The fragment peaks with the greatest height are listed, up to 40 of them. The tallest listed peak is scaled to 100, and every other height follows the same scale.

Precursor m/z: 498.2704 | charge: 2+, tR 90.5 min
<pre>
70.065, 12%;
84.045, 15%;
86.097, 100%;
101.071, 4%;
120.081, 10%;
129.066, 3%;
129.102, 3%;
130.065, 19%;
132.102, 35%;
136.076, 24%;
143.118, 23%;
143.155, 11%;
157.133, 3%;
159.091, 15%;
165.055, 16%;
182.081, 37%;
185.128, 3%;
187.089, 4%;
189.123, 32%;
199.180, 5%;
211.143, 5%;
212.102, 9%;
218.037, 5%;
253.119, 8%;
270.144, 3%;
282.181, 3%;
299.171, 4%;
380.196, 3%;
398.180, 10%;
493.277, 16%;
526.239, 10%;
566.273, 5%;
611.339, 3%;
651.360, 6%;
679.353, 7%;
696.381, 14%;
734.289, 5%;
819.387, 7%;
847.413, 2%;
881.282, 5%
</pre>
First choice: IPAPNWQGL (confident)
Elemental formula: C47H70N12O12 | Calculated mass: 994.5236 Da | Error: +2.6 ppm | Matched intensity: 58% | Backbone bonds with an ion: 6 of 8 | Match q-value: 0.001 | Order taken from the database: I1-P2, P4-N5
Annotated peaks:
y1+	132.102
y2+	189.123
b2+	211.143
b3+	282.181
b5+	493.277
b6+	679.353
y3-H2O+	299.171
b8-NH3+	847.413
a6+	651.360
int PN	212.102
int PNW	398.180
int PNWQ	526.239
int PAPNW	566.273
imm. P	70.065
imm. Q-NH3	84.045
imm. L/I	86.097
imm. Q	101.071
imm. W	159.091

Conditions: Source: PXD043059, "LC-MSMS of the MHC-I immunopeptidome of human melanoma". Taxonomy: Homo sapiens. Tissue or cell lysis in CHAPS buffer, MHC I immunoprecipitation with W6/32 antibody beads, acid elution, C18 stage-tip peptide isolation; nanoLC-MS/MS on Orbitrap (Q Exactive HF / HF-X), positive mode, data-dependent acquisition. Sample details: extract: MHC class I immunoprecipitated peptides. The analysis was done without digesting the sample with a protease.